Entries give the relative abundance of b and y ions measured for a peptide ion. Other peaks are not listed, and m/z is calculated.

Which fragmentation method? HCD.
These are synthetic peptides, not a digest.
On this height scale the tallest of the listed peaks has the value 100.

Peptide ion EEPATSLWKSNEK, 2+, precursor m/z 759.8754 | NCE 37
147.113	26	y1
259.092	44	b2
276.155	14	y2
356.145	6	b3
390.198	19	y3
396.206	2	y6++
427.182	1	b4
452.748	4	y7++
477.230	94	y4
496.264	11	y8++
528.230	1	b5
546.788	22	y9++
582.306	21	y10++
605.325	75	y5
615.262	1	b6
630.833	72	y11++
728.346	2	b7
791.405	100	y6
904.489	41	y7
991.521	58	y8
1092.568	71	y9
1163.605	38	y10
1260.658	34	y11

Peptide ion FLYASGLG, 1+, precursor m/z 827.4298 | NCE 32
189.123	8	y2
246.145	6	y3
261.160	100	b2
333.177	8	y4
404.214	5	y5
424.223	46	b3
495.260	12	b4
567.277	4	y6
582.292	3	b5
639.314	9	b6
752.398	3	b7

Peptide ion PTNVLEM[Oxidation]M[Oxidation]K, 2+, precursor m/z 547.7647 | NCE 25
147.113	5	y1
199.108	66	b2
294.148	7	y2
313.151	43	b3
412.219	58	b4
441.184	25	y3
448.714	4	y7++
499.238	11	y8++
525.303	19	b5
570.226	51	y4
654.346	11	b6
683.310	100	y5
782.379	32	y6
801.381	3	b7
896.422	99	y7
948.417	2	b8
997.469	49	y8

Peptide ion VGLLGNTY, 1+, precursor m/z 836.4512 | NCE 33
157.097	6	b2
182.081	5	y1
270.181	100	b3
283.129	23	y2
383.265	11	b4
397.172	5	y3
440.287	8	b5
454.193	3	y4
554.330	10	b6
567.277	10	y5
655.377	8	b7
680.361	3	y6
737.383	2	y7

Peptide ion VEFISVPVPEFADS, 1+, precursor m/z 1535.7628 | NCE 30
221.077	2	y2
229.118	13	b2
376.187	20	b3
439.182	9	y4
489.271	4	b4
576.303	4	b5
665.278	100	y6
675.371	2	b6
764.346	3	y7
861.399	29	y8
960.467	4	y9

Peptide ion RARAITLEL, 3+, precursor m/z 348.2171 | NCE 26
132.102	36	y1
228.146	1	b2
284.688	3	b5++
335.211	32	b6++
391.753	48	b7++
456.275	100	b8++
669.415	1	b6
782.500	1	b7